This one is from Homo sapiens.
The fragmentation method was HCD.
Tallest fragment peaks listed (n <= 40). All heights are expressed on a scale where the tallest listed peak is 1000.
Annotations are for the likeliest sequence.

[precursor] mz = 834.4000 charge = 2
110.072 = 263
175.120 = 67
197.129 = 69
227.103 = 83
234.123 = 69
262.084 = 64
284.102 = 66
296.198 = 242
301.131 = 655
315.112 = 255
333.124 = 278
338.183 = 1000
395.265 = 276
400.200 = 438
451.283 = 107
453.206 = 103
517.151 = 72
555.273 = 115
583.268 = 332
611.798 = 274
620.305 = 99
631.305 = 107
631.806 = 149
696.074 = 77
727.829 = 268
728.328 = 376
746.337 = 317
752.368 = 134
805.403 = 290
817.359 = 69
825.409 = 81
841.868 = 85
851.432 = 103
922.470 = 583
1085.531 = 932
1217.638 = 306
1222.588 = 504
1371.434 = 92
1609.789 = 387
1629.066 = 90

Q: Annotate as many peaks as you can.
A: {"110.072": "imm(H)", "175.120": "y1", "262.084": "b2", "301.131": "int HY", "315.112": "b3-H2O", "333.124": "b3", "338.183": "y2", "453.206": "y3", "555.273": "a5", "583.268": "b5", "611.798": "y10(2+)", "728.328": "b6-H2O", "746.337": "b6", "752.368": "y6", "817.359": "b7", "851.432": "y7", "922.470": "y8", "1085.531": "y9", "1222.588": "y10"}

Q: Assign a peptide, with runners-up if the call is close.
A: C[Carbamidomethyl]TALHYAVLADDYR
Assignment confidence: 99%
Runners-up: none

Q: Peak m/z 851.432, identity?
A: Ion: y7. m/z: 851.432. Corresponds to the last 7 residues (VLADDYR), charge 1+.

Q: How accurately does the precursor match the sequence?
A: By calculation the m/z is 834.3959, which means an error of +4.9 ppm.